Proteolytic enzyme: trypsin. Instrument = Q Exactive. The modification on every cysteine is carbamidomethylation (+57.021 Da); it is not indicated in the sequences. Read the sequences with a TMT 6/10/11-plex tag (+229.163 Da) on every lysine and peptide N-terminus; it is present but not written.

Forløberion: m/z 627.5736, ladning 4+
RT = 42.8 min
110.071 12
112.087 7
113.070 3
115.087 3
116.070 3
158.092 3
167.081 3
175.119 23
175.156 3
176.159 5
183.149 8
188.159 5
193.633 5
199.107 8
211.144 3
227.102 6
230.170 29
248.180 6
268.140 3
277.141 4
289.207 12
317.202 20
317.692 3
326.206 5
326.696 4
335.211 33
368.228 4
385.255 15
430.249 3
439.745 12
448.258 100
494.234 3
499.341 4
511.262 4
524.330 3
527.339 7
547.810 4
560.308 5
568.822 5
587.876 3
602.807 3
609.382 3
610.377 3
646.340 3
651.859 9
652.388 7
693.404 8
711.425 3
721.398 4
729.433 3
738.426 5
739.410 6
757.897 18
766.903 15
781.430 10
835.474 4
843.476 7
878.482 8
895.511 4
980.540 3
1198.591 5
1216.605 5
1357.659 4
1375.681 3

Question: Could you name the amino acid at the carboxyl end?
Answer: R = arginine.

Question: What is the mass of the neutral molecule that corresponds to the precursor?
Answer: Evaluating 4 × (m/z − 1.00728) gives 2506.265 Da.

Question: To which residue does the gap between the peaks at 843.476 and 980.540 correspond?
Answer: Between the peaks lies a gap of 137.064, matching histidine (H), for which the residue mass is 137.059.

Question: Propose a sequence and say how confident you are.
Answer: SPITTNHRPS(+79.97)PDPEQRPLR
Confidence: very strong, 98%

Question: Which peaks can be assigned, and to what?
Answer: y1+ = 175.119 | y3+ = 385.255 | y5++ = 335.211 | y7+ = 895.511 | y7++ = 448.258 | b1+ = 317.202 | b3+ = 527.339 | b5+ = 729.433 | b6+ = 843.476 | b7+ = 980.540 | b8++ = 568.822 | y1-NH3+ = 158.092 | y3-NH3+ = 368.228 | y4-NH3+ = 524.330 | y5-NH3+ = 652.388 | y5-NH3++ = 326.696 | y6-NH3+ = 781.430 | y7-NH3+ = 878.482 | y7-NH3++ = 439.745 | b4-H2O+ = 610.377 | b5-H2O+ = 711.425 | b8-NH3++ = 560.308 | b10-H3PO4++ = 651.859 | b12-H3PO4++ = 757.897 | a1+ = 289.207 | a3+ = 499.341 | int. PI-CO = 183.149 | int. PE-CO = 199.107 | int. PI = 211.144 | int. PE = 227.102 | int. PEQR = 511.262 | int. PEQRPL = 721.398 | imm H = 110.071 | imm R-NH3 = 112.087 | intact tag = 230.170

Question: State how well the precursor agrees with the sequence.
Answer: Against the calculated m/z of 627.5734, the error is +0.3 ppm.

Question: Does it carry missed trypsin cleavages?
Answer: No missed sites.

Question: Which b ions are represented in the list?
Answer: b1, b3, b5, b6, b7 and b8.